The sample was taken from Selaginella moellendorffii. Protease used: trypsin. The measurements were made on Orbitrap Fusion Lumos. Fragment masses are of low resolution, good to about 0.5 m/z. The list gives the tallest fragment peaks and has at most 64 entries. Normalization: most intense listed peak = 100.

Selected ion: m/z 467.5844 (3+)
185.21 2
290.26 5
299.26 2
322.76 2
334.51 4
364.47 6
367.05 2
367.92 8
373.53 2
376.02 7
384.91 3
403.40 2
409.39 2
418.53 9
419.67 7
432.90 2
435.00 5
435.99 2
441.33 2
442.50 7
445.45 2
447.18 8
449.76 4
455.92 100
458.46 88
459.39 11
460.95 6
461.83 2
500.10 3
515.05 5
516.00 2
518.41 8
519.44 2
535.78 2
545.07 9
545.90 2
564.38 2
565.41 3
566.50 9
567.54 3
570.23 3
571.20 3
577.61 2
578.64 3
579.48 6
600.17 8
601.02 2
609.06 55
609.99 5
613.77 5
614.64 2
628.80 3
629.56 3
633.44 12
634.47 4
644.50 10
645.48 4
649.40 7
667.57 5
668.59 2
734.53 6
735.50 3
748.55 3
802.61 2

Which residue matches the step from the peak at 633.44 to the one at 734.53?
The peaks are 101.09 apart, matching threonine (T) with residue mass 101.05.

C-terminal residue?
Arginine, symbol R.

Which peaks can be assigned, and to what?
290.26: y2 +DR, 403.40: y3 +I, 518.41: y4 +D, 633.44: y5 +D, 734.53: y6 +T, 367.92: y6++, 418.53: y7++ +T, 545.07: y10++ +PGV, 609.06: y11++ +K, 185.21: b2 +AI, 566.50: b6, 667.57: b7 +T, 384.91: b8++ +T, 442.50: b9++ +D, 600.17: y11-H2O++, 519.44: y4 iso1, 567.54: b6 iso1, 634.47: y5 iso1, 668.59: b7 iso1, 735.50: y6 iso1

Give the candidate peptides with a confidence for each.
  AIKPGVTTDDIDR: 0.99

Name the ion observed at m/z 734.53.
The ion y6 accounts for m/z 734.53: the last 6 residues (TDDIDR), charge 1+.

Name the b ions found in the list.
b2, b6, b7, b8 and b9.